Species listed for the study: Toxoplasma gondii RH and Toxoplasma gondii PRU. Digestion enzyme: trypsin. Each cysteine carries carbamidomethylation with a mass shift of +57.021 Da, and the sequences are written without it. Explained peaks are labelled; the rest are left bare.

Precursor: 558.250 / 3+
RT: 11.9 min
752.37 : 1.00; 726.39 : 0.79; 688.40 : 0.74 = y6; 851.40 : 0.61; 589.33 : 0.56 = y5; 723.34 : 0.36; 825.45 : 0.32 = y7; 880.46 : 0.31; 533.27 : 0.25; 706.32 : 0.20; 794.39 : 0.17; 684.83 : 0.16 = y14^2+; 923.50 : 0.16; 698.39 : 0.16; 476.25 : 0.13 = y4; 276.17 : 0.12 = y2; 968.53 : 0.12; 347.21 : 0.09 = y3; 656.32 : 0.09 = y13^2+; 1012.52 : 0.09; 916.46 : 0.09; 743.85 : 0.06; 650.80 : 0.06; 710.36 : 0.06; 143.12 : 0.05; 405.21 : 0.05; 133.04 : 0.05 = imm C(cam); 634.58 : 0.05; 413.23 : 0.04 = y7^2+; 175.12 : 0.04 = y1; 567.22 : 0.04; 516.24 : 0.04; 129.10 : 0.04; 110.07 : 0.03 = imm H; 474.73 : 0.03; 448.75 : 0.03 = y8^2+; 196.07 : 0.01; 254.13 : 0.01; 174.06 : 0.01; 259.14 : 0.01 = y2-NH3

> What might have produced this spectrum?
GSCGGGADDAHVIEATR
Confidence: firm, 99%
Looks chimeric with: AVSRPTGGPGAWQETR (3+), giving 405.21 (y3), 533.27 (y4), 726.39 (b8), 880.46 (b10)